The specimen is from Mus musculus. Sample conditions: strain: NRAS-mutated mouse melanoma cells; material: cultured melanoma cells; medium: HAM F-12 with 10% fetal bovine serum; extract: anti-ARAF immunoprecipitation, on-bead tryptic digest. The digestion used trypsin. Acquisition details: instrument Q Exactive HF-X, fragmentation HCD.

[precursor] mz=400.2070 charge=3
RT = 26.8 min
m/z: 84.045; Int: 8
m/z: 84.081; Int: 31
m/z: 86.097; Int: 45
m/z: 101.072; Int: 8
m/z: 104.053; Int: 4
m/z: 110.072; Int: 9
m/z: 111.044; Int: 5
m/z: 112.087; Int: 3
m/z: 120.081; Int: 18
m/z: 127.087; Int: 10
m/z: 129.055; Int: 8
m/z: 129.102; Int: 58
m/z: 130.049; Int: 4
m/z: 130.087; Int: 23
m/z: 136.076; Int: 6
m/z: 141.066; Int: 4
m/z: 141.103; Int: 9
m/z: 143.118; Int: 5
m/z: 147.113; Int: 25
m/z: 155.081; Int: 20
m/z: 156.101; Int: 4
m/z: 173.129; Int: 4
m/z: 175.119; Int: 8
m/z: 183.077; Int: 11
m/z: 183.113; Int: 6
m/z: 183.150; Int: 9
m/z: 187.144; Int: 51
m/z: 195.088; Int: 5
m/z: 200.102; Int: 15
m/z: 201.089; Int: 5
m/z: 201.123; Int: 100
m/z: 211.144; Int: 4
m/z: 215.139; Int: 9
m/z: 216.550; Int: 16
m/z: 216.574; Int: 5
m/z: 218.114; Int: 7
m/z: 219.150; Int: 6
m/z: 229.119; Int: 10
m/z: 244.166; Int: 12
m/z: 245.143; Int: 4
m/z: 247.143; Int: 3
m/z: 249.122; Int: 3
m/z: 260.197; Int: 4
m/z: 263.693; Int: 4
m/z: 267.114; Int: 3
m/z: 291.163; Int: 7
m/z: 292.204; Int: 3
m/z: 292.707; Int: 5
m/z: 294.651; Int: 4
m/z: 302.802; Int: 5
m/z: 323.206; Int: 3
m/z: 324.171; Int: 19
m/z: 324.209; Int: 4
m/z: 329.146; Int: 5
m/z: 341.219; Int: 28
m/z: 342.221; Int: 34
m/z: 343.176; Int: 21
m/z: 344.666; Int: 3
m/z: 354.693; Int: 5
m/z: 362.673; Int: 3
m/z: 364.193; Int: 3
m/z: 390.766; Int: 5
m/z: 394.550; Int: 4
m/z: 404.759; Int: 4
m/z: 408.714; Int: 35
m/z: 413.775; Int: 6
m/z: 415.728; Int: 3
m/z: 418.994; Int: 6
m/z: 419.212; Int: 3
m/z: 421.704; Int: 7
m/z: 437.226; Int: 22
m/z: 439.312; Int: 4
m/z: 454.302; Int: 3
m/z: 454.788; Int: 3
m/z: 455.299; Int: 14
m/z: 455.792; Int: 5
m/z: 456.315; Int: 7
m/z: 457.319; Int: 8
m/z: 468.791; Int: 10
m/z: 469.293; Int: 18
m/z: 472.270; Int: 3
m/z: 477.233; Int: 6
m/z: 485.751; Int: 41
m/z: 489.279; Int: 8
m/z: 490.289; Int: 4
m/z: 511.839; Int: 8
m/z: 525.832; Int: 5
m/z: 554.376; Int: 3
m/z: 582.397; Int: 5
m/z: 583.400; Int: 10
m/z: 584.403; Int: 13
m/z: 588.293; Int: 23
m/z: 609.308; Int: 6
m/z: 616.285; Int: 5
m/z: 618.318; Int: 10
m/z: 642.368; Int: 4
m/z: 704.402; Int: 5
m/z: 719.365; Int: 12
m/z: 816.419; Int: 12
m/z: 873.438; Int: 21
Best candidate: DLPGPTEERGK
Confidence in the match: secure, 99%
Modifications: none; Calculated monoisotopic mass: 1197.5990 Da; Intensity explained: 43%; Protein's organism: Mus musculus; Residues whose order the peaks leave open: D1-L2, E8-G10
Annotated peaks: 147.113 y1 | 489.279 y4 | 245.143 y4(2+) | 618.318 y5 | 719.365 y6 | 816.419 y7 | 408.714 y7(2+) | 873.438 y8 | 437.226 y8(2+) | 485.751 y9(2+) | 324.171 y9(3+) | 229.119 b2 | 129.102 y1-H2O | 130.087 y1-NH3 | 477.233 y9-NH3(2+) | 201.123 a2 | 84.045 immonium E-H2O | 84.081 immonium K-NH3 | 86.097 immonium L/I | 112.087 immonium R-NH3
Probable second peptide in the scan: TLKLPPK, charge 2, m/z 398.77; its peaks: 215.139 b2 | 244.166 y2 | 341.219 y3 | 454.302 y4 | 456.315 b4 | 582.397 y5